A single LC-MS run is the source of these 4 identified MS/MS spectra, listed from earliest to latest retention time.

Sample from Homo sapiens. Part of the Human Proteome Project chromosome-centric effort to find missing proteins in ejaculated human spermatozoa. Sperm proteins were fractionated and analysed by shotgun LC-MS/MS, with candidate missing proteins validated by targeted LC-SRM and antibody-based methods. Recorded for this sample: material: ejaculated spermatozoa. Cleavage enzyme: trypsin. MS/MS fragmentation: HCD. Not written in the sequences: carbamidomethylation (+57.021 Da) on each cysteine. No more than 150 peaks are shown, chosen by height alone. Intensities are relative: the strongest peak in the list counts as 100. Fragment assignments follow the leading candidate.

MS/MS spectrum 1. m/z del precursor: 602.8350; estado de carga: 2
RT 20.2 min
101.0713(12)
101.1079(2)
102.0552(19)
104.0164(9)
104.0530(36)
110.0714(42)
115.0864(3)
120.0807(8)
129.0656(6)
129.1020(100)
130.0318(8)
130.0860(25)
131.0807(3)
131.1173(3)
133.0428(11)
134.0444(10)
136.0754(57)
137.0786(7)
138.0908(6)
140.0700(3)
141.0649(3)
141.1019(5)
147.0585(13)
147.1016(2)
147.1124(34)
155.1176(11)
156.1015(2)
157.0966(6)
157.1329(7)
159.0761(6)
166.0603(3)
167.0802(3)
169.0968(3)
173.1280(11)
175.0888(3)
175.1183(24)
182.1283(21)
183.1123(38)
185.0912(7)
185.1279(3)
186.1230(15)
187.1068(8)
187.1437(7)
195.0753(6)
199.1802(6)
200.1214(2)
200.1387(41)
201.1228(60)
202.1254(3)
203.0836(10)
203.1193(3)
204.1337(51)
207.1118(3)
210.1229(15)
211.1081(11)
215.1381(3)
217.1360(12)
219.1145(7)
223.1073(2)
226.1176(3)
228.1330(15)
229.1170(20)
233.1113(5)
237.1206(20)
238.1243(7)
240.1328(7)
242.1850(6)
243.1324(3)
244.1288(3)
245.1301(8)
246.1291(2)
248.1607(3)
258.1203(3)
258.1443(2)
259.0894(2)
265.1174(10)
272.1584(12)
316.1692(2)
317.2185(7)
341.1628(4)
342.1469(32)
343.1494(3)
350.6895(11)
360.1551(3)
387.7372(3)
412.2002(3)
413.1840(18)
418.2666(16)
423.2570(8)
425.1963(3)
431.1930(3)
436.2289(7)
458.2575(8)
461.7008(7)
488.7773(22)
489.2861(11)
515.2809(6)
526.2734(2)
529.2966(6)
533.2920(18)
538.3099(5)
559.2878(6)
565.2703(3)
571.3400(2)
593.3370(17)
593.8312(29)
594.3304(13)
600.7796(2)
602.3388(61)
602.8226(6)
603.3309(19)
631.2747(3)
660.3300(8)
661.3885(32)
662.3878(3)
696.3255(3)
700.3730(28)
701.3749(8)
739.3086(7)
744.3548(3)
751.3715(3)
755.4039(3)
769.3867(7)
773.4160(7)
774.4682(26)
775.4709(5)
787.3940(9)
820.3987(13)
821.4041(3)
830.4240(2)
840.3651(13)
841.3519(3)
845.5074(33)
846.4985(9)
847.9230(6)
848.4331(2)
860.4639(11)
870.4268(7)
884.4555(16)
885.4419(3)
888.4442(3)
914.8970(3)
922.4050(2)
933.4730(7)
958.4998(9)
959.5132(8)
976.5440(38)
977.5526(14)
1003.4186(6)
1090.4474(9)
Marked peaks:
147.1124 y1 +K
204.1337 y2 +G
317.2185 y3 +I
418.2666 y4 +T
533.2920 y5 +D
661.3885 y6 +K
774.4682 y7 +L
387.7372 y7²⁺
845.5074 y8 +A
423.2570 y8²⁺
976.5440 y9 +M
488.7773 y9²⁺
538.3099 y10²⁺ +V
229.1170 b2 +Q(+0.98)V
360.1551 b3 +M
431.1930 b4 +A
787.3940 b7 +LKD
888.4442 b8 +T
129.1020 y1-H2O
130.0860 y1-NH3
186.1230 y2-H2O
187.1068 y2-NH3
515.2809 y5-H2O
258.1443 y5-H2O²⁺
211.1081 b2-H2O
342.1469 b3-H2O
413.1840 b4-H2O
526.2734 b5-H2O
769.3867 b7-H2O
870.4268 b8-H2O
102.0552 a1
201.1228 a2
593.8312 p-H2O²⁺
272.1584 TIG internal
316.1692 MAL internal
458.2575 LKDT internal
101.1079 imm(K)
104.0530 imm(M)
202.1254 a2 iso1
343.1494 b3-H2O iso1
594.3304 p-H2O²⁺ iso1
662.3878 y6 iso1
775.4709 y7 iso1
977.5526 y9 iso1
Likeliest peptide: Q(+0.98)VMALKDTIGK
How sure: very strong, 99%
Chemical formula: C52H93N13O17S; Theoretical neutral mass: 1203.6533 Da; Mass error: +1.8 ppm; Bond coverage: 10 of 10

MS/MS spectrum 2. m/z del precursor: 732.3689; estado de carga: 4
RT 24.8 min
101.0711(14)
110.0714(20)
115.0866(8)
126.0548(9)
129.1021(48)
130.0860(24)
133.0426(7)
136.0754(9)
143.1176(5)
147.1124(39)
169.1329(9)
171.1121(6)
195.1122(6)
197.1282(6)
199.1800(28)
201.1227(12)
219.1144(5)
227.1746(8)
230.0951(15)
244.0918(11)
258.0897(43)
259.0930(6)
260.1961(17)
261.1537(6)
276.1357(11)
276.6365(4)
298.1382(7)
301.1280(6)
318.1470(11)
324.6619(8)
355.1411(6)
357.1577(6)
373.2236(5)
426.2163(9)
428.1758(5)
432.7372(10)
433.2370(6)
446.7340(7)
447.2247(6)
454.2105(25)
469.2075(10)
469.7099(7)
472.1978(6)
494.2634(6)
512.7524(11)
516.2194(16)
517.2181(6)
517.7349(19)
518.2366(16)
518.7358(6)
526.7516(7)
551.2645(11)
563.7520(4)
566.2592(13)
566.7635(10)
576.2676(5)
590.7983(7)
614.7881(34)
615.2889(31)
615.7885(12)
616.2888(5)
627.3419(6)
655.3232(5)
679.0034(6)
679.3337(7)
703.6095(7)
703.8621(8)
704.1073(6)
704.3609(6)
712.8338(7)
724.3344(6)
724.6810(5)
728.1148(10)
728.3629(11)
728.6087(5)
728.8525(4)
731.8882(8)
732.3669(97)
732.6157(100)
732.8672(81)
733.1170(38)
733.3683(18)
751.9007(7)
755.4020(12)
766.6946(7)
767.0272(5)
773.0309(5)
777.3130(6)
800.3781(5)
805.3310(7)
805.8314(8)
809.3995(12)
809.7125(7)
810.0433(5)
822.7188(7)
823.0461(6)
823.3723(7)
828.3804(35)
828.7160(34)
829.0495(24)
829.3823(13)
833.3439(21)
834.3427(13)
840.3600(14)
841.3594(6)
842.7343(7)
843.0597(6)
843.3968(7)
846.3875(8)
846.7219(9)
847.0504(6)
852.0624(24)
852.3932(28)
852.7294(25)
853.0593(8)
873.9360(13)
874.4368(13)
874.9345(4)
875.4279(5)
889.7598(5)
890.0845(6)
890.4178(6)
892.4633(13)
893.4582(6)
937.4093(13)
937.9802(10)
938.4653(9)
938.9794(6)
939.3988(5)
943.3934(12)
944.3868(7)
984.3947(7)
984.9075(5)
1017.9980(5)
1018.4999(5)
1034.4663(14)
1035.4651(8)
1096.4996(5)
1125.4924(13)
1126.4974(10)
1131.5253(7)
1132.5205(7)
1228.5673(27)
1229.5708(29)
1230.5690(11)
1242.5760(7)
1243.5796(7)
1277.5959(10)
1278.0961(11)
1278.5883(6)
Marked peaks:
147.1124 y1 +K
260.1961 y2 +L
751.9007 y13²⁺
809.3995 y14²⁺ +D
873.9360 y15²⁺ +E
937.9802 y16²⁺ +K
1017.9980 y17²⁺ +C
679.0034 y17³⁺
724.6810 y18³⁺ +H
703.6095 y23⁴⁺
627.3419 b5
755.4020 b6 +Q
892.4633 b7 +H
446.7340 b7²⁺
526.7516 b8²⁺ +C
590.7983 b9²⁺ +K
655.3232 b10²⁺ +E
712.8338 b11²⁺ +D
766.6946 b18³⁺
828.3804 b20³⁺ +QG
1277.5959 b21²⁺ +A
852.0624 b21³⁺
889.7598 b22³⁺ +L
129.1021 y1-H2O
130.0860 y1-NH3
1034.4663 b8-H2O
517.7349 b8-H2O²⁺
201.1227 a2
728.1148 p-NH3⁴⁺
732.3669 p⁴⁺
551.2645 REQH internal
101.0711 imm(Q)
110.0714 imm(H)
133.0426 imm(C(cam))
518.2366 b8-H2O²⁺ iso1
518.7358 b8-H2O²⁺ iso2
679.3337 y17³⁺ iso1
703.8621 y23⁴⁺ iso1
704.1073 y23⁴⁺ iso2
704.3609 y23⁴⁺ iso3
728.3629 p-NH3⁴⁺ iso1
728.6087 p-NH3⁴⁺ iso2
732.6157 p⁴⁺ iso1
732.8672 p⁴⁺ iso2
733.1170 p⁴⁺ iso3
767.0272 b18³⁺ iso1
828.7160 b20³⁺ iso1
829.0495 b20³⁺ iso2
829.3823 b20³⁺ iso3
852.3932 b21³⁺ iso1
852.7294 b21³⁺ iso2
853.0593 b21³⁺ iso3
874.4368 y15²⁺ iso1
874.9345 y15²⁺ iso2
1018.4999 y17²⁺ iso1
1035.4651 b8-H2O iso1
1278.0961 b21²⁺ iso1
1278.5883 b21²⁺ iso2
Likeliest peptide: DLLREQHCKEDSERLMEQQGALLK
How sure: very strong, 99%
Chemical formula: C121H204N38O42S2; Theoretical neutral mass: 2925.4437 Da; Mass error: +1.0 ppm; Bond coverage: 13 of 23

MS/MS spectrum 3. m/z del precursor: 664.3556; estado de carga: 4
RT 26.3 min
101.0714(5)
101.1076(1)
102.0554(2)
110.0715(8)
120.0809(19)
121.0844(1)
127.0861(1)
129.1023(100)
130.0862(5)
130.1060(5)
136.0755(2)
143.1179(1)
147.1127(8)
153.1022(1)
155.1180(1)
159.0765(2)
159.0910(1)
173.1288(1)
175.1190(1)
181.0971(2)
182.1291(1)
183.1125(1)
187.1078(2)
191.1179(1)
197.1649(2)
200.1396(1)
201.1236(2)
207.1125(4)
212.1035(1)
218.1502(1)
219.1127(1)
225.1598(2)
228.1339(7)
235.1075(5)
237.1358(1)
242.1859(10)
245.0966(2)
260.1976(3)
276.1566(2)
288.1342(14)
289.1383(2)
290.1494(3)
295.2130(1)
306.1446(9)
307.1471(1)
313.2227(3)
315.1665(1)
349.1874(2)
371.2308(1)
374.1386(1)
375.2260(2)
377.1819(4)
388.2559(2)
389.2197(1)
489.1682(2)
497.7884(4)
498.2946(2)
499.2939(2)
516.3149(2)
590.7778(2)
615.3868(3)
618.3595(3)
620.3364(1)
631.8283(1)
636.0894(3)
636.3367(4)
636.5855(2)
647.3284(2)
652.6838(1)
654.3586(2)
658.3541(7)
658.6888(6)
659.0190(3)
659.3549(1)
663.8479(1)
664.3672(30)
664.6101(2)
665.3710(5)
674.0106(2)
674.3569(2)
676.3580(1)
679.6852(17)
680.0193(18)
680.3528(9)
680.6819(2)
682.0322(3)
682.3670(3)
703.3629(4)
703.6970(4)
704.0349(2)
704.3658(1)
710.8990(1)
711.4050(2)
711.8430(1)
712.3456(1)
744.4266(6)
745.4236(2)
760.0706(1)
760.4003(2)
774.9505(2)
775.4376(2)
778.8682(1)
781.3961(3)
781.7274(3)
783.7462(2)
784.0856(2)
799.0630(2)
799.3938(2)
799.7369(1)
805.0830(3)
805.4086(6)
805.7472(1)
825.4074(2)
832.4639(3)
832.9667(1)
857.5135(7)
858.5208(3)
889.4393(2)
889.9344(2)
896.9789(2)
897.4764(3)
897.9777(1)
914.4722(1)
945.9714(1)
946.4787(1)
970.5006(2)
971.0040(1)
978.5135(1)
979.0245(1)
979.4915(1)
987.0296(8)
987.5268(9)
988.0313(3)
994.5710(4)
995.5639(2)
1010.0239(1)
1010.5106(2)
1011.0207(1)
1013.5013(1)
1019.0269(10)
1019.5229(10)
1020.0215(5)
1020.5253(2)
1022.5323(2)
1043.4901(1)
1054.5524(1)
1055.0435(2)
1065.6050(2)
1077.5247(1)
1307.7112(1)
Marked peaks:
147.1127 y1 +K
260.1976 y2 +L
388.2559 y3 +Q
516.3149 y4 +Q
615.3868 y5 +V
744.4266 y6 +E
857.5135 y7 +L
994.5710 y8 +H
497.7884 y8²⁺
1065.6050 y9 +A
1307.7112 y11 +NQ
654.3586 y11²⁺
710.8990 y12²⁺ +L
774.9505 y13²⁺ +K
832.4639 y14²⁺ +D
896.9789 y15²⁺ +E
970.5006 y16²⁺ +M(+15.99)
647.3284 y16³⁺
1019.0269 y17²⁺ +P
679.6852 y17³⁺
1054.5524 y18²⁺ +A
703.3629 y18³⁺
781.3961 y20³⁺ +SF
805.0830 y21³⁺ +A
636.0894 y22⁴⁺ +K
242.1859 b2 +LK
313.2227 b3 +A
618.3595 b6 +SFA
674.3569 b12²⁺
799.0630 b21³⁺
129.1023 y1-H2O
130.0862 y1-NH3
371.2308 y3-NH3
987.0296 y17-CH4SO²⁺
1010.0239 y17-H2O²⁺
1010.5106 y17-NH3²⁺
225.1598 b2-NH3
295.2130 b3-H2O
288.1342 ASF-H2O internal
306.1446 ASF internal
374.1386 PM(+15.99)E internal
377.1819 ASFA internal
489.1682 PM(+15.99)ED internal
101.0714 imm(Q)
101.1076 imm(K)
102.0554 imm(E)
110.0715 imm(H)
120.0809 imm(F)
121.0844 imm(F) iso1
130.1060 y1-H2O iso1
289.1383 ASF-H2O internal iso1
307.1471 ASF internal iso1
498.2946 y8²⁺ iso1
636.3367 y22⁴⁺ iso1
636.5855 y22⁴⁺ iso2
680.0193 y17³⁺ iso1
680.3528 y17³⁺ iso2
680.6819 y17³⁺ iso3
703.6970 y18³⁺ iso1
704.0349 y18³⁺ iso2
704.3658 y18³⁺ iso3
711.4050 y12²⁺ iso1
745.4236 y6 iso1
781.7274 y20³⁺ iso1
799.3938 b21³⁺ iso1
832.9667 y14²⁺ iso1
858.5208 y7 iso1
897.4764 y15²⁺ iso1
897.9777 y15²⁺ iso2
971.0040 y16²⁺ iso1
987.5268 y17-CH4SO²⁺ iso1
988.0313 y17-CH4SO²⁺ iso2
1011.0207 y17-NH3²⁺ iso1
1019.5229 y17²⁺ iso1
1020.0215 y17²⁺ iso2
1020.5253 y17²⁺ iso3
Likeliest peptide: LKASFAPM(+15.99)EDKLNQAHLEVQQLK
How sure: very strong, 99%
Chemical formula: C117H192N32O36S; Theoretical neutral mass: 2653.3898 Da; Mass error: +1.3 ppm; Bond coverage: 20 of 22

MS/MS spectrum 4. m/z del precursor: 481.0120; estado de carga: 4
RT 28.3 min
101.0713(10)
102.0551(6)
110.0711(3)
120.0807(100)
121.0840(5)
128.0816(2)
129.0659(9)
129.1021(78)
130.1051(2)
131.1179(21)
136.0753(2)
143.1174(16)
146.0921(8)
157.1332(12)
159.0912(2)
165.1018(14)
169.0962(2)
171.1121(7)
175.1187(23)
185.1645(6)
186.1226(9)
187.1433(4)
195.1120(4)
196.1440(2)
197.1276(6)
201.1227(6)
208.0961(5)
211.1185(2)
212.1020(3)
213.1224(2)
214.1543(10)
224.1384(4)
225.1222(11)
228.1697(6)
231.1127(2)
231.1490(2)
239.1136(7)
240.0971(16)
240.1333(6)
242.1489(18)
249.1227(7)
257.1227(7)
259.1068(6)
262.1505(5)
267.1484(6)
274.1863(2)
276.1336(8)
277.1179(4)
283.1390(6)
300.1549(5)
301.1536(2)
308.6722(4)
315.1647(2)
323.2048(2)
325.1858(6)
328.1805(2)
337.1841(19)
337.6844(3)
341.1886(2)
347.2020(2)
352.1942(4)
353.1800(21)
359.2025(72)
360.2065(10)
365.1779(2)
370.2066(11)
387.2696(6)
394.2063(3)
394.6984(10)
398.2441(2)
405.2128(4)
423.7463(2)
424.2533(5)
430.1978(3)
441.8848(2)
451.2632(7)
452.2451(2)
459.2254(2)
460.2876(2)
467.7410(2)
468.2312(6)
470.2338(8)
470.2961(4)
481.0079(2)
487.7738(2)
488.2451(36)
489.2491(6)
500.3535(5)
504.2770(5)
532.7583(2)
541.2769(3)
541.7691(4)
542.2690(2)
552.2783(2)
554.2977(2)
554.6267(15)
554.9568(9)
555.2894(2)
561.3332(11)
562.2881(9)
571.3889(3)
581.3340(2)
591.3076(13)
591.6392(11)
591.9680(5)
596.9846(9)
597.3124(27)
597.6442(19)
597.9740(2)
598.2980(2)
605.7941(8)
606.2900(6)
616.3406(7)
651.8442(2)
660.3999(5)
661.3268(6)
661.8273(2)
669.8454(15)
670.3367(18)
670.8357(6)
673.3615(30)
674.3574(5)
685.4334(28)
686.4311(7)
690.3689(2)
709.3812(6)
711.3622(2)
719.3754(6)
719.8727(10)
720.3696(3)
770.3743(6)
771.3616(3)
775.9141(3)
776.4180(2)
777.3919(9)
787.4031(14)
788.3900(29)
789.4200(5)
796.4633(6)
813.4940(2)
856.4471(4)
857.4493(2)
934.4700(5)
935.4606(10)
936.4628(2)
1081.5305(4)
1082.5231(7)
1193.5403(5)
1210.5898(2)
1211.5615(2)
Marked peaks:
175.1187 y1 +R
262.1505 y2 +S
359.2025 y3 +P
488.2451 y4 +E
616.3406 y5 +K
308.6722 y5²⁺
673.3615 y6 +G
337.1841 y6²⁺
225.1222 y6³⁺
788.3900 y7 +N(+0.98)
394.6984 y7²⁺
935.4606 y8 +F
468.2312 y8²⁺
1082.5231 y9 +F
541.7691 y9²⁺
1211.5615 y10 +E
670.3367 y11²⁺ +K
719.8727 y12²⁺ +V
242.1489 b2 +IQ
370.2066 b3 +Q
341.1886 y3-H2O
470.2338 y4-H2O
328.1805 y6-H2O²⁺
770.3743 y7-H2O
771.3616 y7-NH3
459.2254 y8-H2O²⁺
532.7583 y9-H2O²⁺
1193.5403 y10-H2O
661.3268 y11-H2O²⁺
711.3622 y12-NH3²⁺
224.1384 b2-H2O
352.1942 b3-H2O
353.1800 b3-NH3
214.1543 a2
481.0079 p⁴⁺
186.1226 GK internal
228.1697 VK internal
249.1227 EF-CO internal
257.1227 QQ internal
259.1068 EF-H2O internal
277.1179 EF internal
315.1647 GKE internal
405.2128 KEF internal
470.2961 LVKE internal
504.2770 VKEF internal
552.2783 KEFF internal
101.0713 imm(Q)
102.0551 imm(E)
120.0807 imm(F)
121.0840 imm(F) iso1
337.6844 y6²⁺ iso1
360.2065 y3 iso1
489.2491 y4 iso1
542.2690 y9²⁺ iso1
661.8273 y11-H2O²⁺ iso1
670.8357 y11²⁺ iso1
720.3696 y12²⁺ iso1
936.4628 y8 iso1
Likeliest peptide: IQQLVKEFFN(+0.98)GKEPSR
How sure: strong, 90%
Other contenders: IQQLVKEFFNGKEPSR selected as M+1 (very weak, 10%)
Chemical formula: C87H137N23O26; Theoretical neutral mass: 1920.0105 Da; Mass error: +4.4 ppm; Bond coverage: 14 of 15